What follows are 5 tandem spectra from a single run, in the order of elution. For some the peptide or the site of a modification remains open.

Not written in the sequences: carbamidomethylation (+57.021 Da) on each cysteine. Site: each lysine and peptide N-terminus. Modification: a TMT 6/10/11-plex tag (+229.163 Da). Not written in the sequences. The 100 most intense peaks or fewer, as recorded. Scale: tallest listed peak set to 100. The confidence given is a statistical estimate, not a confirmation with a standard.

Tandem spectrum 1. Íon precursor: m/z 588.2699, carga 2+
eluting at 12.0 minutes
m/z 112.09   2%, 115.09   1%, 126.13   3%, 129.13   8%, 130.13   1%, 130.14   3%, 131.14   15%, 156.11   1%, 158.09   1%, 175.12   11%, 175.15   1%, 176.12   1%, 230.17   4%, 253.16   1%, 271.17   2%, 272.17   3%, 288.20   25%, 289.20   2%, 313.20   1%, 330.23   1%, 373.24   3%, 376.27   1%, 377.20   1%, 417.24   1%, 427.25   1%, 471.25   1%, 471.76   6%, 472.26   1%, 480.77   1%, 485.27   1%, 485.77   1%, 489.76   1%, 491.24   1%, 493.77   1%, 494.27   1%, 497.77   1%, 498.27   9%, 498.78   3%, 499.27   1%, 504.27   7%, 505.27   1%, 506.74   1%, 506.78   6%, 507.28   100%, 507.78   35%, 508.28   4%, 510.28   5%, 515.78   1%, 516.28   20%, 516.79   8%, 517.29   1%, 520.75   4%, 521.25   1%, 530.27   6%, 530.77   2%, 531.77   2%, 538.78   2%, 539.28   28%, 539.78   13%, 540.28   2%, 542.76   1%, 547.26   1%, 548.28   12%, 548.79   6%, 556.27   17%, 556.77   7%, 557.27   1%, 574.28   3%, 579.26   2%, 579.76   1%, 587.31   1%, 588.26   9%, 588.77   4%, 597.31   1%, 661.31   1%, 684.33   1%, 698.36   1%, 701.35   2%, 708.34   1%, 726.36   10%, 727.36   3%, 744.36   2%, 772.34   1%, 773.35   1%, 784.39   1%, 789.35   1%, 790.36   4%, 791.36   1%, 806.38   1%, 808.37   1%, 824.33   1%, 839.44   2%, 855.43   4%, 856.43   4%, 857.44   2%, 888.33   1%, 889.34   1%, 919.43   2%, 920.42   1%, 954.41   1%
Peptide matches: {"M[Oxidation]NT[Phospho]SEIR": 0.98}
Peak labels: 175.12: y1; 288.20: y2; 417.24: y3; 504.27: y4; 377.20: b1; 491.24: b2; 888.33: b5; 158.09: y1-17; 271.17: y2-17; 701.35: y6-98; 427.25: b2-64; 574.28: b3-98; 661.31: b4-98; 790.36: b5-98; 824.33: b5-64; 539.28: p-98^2; 556.27: p-64^2; 579.26: p-18^2; 588.26: p^2; 112.09: immonium R-17; 230.17: tag ion; 126.13: reporter ion; 129.13: reporter ion; 130.13: reporter ion; 130.14: reporter ion; 131.14: reporter ion; 176.12: y1 iso1; 289.20: y2 iso1; 505.27: y4 iso1; 539.78: p-98^2 iso1; 540.28: p-98^2 iso2; 556.77: p-64^2 iso1; 557.27: p-64^2 iso2; 579.76: p-18^2 iso1; 588.77: p^2 iso1; 791.36: b5-98 iso1; 889.34: b5 iso1

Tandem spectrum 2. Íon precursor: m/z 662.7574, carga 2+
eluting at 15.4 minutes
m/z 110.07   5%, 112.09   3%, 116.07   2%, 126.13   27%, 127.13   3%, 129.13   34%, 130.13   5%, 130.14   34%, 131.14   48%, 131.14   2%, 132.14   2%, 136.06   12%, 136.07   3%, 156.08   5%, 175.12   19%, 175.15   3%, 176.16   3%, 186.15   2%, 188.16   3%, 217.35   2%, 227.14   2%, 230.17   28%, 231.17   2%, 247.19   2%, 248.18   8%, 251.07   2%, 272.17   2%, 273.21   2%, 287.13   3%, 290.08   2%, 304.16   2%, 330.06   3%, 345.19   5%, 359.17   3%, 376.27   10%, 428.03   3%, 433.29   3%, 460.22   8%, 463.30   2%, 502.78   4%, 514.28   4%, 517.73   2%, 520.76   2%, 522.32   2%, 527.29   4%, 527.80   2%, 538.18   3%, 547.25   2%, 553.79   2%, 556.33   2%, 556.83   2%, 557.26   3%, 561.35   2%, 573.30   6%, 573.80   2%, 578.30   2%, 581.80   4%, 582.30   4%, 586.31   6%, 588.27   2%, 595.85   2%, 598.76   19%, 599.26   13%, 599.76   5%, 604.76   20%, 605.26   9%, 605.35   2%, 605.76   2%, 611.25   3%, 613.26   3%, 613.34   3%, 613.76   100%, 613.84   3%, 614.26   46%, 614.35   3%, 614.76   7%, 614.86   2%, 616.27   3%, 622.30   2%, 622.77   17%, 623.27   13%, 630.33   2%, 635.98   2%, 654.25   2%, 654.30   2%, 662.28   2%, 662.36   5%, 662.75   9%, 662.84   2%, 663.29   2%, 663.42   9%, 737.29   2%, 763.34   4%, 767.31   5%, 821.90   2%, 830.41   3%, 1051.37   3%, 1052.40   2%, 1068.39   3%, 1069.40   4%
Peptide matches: {"DDSS[Phospho]FCER": 0.90, "DDS[Phospho]SFCER": 0.10}
The site of the modification is ambiguous.
Peak labels (first sequence): 175.12: y1; 304.16: y2; 611.25: y4; 345.19: b1; 460.22: b2; 547.25: b3; 287.13: y2-17; 767.31: y6-98; 616.27: b4-98; 763.34: b5-98; 1052.40: b7-98; 613.76: p-98^2; 662.75: p^2; 112.09: immonium R-17; 230.17: tag ion; 126.13: reporter ion; 127.13: reporter ion; 129.13: reporter ion; 130.13: reporter ion; 130.14: reporter ion; 131.14: reporter ion; 131.14: reporter ion; 132.14: reporter ion iso1; 231.17: tag ion iso1; 614.26: p-98^2 iso1; 614.76: p-98^2 iso2

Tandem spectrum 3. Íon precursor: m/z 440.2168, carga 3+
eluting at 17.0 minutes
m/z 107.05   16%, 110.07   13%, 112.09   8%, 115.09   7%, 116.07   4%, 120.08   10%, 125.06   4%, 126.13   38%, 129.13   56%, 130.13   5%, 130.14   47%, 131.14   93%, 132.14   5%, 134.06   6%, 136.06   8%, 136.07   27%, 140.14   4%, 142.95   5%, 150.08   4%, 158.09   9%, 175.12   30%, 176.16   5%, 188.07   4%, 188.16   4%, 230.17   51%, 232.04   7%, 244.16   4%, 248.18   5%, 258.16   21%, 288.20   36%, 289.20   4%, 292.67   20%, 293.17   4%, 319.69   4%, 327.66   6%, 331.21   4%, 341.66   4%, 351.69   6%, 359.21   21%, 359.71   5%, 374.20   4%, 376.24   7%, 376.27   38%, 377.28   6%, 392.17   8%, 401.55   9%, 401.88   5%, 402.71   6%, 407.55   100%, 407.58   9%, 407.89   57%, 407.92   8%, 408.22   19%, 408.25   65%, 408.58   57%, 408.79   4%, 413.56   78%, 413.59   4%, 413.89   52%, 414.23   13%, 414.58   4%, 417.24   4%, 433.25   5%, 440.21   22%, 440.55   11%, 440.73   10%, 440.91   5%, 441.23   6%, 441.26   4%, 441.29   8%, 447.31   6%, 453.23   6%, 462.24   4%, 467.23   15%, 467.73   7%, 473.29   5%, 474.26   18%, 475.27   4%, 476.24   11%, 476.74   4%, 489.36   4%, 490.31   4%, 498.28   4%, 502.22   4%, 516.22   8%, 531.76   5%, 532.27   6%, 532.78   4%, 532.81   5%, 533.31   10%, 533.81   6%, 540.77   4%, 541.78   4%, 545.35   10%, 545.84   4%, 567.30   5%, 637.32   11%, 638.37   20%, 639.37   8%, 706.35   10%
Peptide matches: {"ERS[Phospho]YGELR": 0.99}
Peak labels: 175.12: y1; 288.20: y2; 417.24: y3; 474.26: y4; 637.32: y5; 359.21: b1; 258.16: b2^2; 341.66: b3^2; 516.22: b6^2; 158.09: y1-17; 706.35: y6-98; 498.28: b2-17; 292.67: b3-98^2; 374.20: b4-98^2; 402.71: b5-98^2; 467.23: b6-98^2; 331.21: a1; 407.55: p-98^3; 440.21: p^3; 112.09: immonium R-17; 136.07: immonium Y; 230.17: tag ion; 126.13: reporter ion; 129.13: reporter ion; 130.13: reporter ion; 130.14: reporter ion; 131.14: reporter ion; 132.14: reporter ion iso1; 289.20: y2 iso1; 293.17: b3-98^2 iso1; 407.89: p-98^3 iso1; 408.22: p-98^3 iso2; 440.55: p^3 iso1; 467.73: b6-98^2 iso1; 475.27: y4 iso1

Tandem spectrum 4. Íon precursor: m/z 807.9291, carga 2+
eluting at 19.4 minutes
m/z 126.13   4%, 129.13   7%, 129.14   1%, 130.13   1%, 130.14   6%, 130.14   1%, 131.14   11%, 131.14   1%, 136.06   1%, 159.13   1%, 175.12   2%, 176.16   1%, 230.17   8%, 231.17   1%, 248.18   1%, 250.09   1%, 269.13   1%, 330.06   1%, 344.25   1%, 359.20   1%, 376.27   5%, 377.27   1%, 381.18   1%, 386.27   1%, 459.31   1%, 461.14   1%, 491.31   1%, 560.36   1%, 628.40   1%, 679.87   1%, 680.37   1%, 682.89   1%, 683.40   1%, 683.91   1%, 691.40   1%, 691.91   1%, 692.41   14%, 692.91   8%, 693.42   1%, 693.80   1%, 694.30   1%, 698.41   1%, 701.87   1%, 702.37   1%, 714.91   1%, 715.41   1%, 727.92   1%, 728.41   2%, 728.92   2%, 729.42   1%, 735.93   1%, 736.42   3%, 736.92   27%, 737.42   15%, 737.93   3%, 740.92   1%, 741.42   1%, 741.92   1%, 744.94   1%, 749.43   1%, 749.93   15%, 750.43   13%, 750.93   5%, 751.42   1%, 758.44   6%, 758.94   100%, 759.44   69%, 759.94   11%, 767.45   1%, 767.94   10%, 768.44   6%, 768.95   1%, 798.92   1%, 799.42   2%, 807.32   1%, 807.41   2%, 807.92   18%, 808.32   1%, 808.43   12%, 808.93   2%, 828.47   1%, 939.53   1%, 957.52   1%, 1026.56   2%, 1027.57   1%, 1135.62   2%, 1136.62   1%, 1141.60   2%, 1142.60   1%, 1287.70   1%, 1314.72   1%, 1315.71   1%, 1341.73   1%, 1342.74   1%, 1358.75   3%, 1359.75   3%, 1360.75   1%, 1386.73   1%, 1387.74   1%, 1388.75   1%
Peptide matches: {"RLEAEET[Phospho]TK": 0.60, "RLEAEETT[Phospho]K": 0.30}
The site of the modification is ambiguous.
Peak labels (first sequence): 376.27: y1; 386.27: b1; 628.40: b3; 828.47: b5; 957.52: b6; 459.31: y2-18; 560.36: y3-98; 1141.60: b8-98; 758.94: p-98^2; 798.92: p-18^2; 799.42: p-17^2; 807.92: p^2; 230.17: tag ion; 126.13: reporter ion; 129.13: reporter ion; 129.14: reporter ion; 130.13: reporter ion; 130.14: reporter ion; 130.14: reporter ion; 131.14: reporter ion; 131.14: reporter ion; 231.17: tag ion iso1; 377.27: y1 iso1; 759.44: p-98^2 iso1; 759.94: p-98^2 iso2; 808.43: p^2 iso1; 808.93: p^2 iso2; 1142.60: b8-98 iso1

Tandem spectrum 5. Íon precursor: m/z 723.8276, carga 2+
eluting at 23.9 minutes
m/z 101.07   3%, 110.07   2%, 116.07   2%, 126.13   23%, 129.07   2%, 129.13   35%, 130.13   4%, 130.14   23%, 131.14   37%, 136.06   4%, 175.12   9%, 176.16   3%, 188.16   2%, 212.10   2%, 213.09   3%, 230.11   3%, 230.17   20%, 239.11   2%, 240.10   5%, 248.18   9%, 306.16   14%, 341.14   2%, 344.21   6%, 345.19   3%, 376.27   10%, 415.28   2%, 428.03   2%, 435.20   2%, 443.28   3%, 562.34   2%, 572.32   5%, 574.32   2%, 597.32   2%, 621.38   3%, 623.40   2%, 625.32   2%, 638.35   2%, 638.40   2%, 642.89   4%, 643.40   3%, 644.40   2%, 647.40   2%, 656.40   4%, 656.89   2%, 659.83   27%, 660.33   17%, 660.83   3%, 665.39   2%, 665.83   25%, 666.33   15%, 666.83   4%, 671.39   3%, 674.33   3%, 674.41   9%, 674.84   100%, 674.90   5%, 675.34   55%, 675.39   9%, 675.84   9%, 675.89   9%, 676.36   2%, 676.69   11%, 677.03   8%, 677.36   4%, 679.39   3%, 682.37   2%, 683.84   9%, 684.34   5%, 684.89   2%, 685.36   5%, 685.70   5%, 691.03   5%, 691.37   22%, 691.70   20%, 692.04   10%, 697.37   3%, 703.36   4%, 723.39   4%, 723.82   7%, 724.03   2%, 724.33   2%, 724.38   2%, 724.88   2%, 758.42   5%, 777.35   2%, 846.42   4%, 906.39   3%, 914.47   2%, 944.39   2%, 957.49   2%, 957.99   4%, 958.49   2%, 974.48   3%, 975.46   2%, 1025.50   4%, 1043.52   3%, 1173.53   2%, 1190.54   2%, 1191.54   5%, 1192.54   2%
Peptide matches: {"NVEVSSS[Phospho]EMR": 0.50, "NVEVSS[Phospho]SEMR": 0.40}
The site of the modification is ambiguous.
Peak labels (first sequence): 175.12: y1; 306.16: y2; 435.20: y3; 344.21: b1; 443.28: b2; 572.32: b3; 671.39: b4; 758.42: b5; 777.35: y7-98; 906.39: y8-98; 914.47: b7-98; 1043.52: b8-98; 415.28: a2; 674.84: p-98^2; 723.82: p^2; 230.17: tag ion; 126.13: reporter ion; 129.13: reporter ion; 130.13: reporter ion; 130.14: reporter ion; 131.14: reporter ion; 675.34: p-98^2 iso1; 675.84: p-98^2 iso2

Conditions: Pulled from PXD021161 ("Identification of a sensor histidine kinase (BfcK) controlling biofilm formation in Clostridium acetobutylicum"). This sample is of Clostridium acetobutylicum origin. Phosphoproteomic comparison of Clostridium acetobutylicum strains, including a histidine kinase (bfcK) disruptant that loses biofilm formation, grown in P2 medium. Cells were sampled at 12 h (exponential) and 36 h (solventogenesis) and analysed by TMT-labelled proteomics and phosphoproteomics. Sample conditions: medium: P2 fermentation medium. Digestion enzyme: trypsin. Spectra were recorded on Q Exactive using HCD fragmentation.